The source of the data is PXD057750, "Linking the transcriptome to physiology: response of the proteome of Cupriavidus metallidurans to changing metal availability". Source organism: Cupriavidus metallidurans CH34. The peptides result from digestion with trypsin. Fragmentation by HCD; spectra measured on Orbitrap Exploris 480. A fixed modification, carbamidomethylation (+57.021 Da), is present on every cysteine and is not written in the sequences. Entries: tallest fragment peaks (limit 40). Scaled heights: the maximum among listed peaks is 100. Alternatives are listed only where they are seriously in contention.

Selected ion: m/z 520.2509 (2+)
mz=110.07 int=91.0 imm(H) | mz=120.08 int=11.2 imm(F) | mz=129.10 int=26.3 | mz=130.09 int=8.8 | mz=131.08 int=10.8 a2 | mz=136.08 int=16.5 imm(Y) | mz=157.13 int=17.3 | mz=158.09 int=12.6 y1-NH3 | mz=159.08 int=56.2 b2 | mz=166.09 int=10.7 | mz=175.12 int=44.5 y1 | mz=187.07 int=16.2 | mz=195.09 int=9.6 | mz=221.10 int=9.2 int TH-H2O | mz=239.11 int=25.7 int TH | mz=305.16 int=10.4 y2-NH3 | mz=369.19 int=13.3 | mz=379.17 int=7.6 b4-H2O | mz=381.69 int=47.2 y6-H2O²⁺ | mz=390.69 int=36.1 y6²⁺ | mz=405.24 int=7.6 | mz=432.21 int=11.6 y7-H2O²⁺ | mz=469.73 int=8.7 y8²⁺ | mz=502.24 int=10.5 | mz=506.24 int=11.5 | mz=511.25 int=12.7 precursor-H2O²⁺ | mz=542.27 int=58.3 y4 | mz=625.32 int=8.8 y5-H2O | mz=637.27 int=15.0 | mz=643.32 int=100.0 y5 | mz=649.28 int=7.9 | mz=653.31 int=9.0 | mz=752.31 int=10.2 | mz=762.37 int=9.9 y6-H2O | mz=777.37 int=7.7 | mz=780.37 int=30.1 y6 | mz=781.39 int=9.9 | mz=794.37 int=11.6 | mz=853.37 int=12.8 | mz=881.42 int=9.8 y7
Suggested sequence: TGTHTGYFR (prob. 99%)
Chemical formula: C46H66N14O14
Theoretical neutral mass: 1038.4883 Da
Share of listed intensity explained: 74%
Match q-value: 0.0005
From protein: Beta-lactamase (ampC, Q1LMH1)
Organism: Cupriavidus metallidurans